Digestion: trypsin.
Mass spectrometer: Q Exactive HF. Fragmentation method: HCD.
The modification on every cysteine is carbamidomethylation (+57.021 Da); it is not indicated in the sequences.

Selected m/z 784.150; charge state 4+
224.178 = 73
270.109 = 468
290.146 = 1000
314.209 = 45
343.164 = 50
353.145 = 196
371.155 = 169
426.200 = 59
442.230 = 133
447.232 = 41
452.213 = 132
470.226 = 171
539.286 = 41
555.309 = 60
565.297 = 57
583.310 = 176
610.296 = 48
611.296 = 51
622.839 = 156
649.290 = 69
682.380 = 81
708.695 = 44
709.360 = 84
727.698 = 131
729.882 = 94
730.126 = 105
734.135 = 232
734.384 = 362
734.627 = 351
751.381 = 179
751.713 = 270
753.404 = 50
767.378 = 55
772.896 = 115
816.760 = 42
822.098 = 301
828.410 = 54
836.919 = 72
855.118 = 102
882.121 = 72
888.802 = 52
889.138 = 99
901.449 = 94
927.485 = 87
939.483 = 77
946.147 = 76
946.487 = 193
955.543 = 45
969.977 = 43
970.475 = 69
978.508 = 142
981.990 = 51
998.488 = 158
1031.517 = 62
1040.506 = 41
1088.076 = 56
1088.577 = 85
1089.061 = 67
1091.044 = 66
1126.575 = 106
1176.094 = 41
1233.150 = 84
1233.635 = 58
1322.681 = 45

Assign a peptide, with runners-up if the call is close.
AEPGDTVLVAGKGHEQGQDIAGVVRPFDDR [99%]

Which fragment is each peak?
270.109 → internal PGD
290.146 → y2
314.209 → internal TVL
371.155 → internal PGDT
470.226 → internal PGDTV
583.310 → internal PGDTVL
622.839 → y11^2+
649.290 → y5
708.695 → y19^3+
727.698 → y20^3+
751.381 → y21^3+
751.713 → y21^3+ M+1
772.896 → y14^2+
822.098 → y23^3+
828.410 → y15-17^2+
836.919 → y15^2+
855.118 → y24^3+
888.802 → y25^3+
889.138 → y25^3+ M+1
901.449 → y16^2+
946.147 → y27^3+
946.487 → y27^3+ M+1
969.977 → y17^2+
970.475 → y17^2+ M+1
978.508 → y28^3+
998.488 → y18^2+
1091.044 → y20^2+
1126.575 → y21^2+
1176.094 → y22^2+

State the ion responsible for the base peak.
mz=290.146; ion=y2; description=the last 2 residues (DR), charge 1+

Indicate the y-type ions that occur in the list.
y2, y5, y11, y14, y15, y16, y17, y18, y19, y20, y21, y22, y23, y24, y25, y27 and y28.